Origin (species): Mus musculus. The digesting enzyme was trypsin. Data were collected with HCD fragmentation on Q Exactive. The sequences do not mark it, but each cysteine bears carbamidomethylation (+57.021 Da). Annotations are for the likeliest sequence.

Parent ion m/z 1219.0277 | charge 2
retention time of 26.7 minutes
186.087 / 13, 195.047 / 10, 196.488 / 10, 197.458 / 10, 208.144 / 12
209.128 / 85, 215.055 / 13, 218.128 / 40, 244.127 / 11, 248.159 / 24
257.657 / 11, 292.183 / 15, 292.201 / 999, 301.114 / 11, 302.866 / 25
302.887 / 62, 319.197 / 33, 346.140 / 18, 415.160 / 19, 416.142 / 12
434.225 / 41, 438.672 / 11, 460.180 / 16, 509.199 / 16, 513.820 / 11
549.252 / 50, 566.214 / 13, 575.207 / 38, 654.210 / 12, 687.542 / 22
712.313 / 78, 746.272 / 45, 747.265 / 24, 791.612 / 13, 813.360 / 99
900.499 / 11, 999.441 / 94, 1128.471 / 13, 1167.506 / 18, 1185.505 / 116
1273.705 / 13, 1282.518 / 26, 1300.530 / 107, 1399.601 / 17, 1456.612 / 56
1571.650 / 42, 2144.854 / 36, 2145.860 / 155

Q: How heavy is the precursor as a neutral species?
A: Neutral mass = 2 × (m/z − 1.00728) = 2436.041 Da.

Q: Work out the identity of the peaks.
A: 248.159 y2 | 319.197 y3 | 434.225 y4 | 549.252 y5 | 712.313 y6 | 813.360 y7 | 999.441 y8 | 1185.505 y10 | 1300.530 y11 | 1399.601 y12 | 1456.612 y13 | 1282.518 y11-H2O | 2144.854 y19-NH3 | 301.114 internal AND | 415.160 internal ANDN

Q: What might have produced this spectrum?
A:
1. FKQYANDNGVDGEWTYDDATK	near certain, 98%

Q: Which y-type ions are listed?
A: y2, y3, y4, y5, y6, y7, y8, y10, y11, y12 and y13.

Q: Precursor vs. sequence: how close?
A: Taking 1219.0326 as the calculated m/z, the error equals -4.0 ppm.

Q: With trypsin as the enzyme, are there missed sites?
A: 1 missed, following K2.

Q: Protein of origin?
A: Immunoglobulin G-binding protein G (spg, P06654, Streptococcus sp.), residues 256 to 276.